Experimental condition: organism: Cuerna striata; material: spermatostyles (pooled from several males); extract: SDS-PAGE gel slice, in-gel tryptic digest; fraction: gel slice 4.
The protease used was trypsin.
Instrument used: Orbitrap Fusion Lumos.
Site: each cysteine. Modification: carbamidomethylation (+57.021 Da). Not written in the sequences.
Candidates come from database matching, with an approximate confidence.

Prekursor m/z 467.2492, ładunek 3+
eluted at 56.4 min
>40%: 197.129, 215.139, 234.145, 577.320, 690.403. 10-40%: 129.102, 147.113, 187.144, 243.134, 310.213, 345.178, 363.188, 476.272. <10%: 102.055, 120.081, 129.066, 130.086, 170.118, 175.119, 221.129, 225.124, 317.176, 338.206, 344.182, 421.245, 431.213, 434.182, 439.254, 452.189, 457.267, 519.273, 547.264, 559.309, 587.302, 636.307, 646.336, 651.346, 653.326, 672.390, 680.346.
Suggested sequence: EGHQIALAQSFAK (confidence 0.90)
Formula: C62H98N18O19
Theoretical neutral mass: 1398.7256 Da
Explained intensity: 9%
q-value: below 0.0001
Protein match: Aspartate aminotransferase, mitochondrial (g.38568, A0A1B6ELQ9)
Residues: 147-159
Residues whose order the peaks leave open: E1-Q4, I5-A6, A8-A12
Fragment annotation: y1-H2O = 129.10, y1 = 147.11, a1 = 102.06, immonium F = 120.08, y1-NH3 = 130.09, b6 = 636.31, b4-H2O = 434.18, y6 = 651.35, b5-H2O = 547.26, y6-H2O++ = 317.18, b4 = 452.19
Probable co-eluting peptide: EIITLESK/2 at m/z 466.77, with y2 = 234.15, b2 = 243.13, y3 = 363.19, b4 = 457.27, y4 = 476.27, y5 = 577.32, y6 = 690.40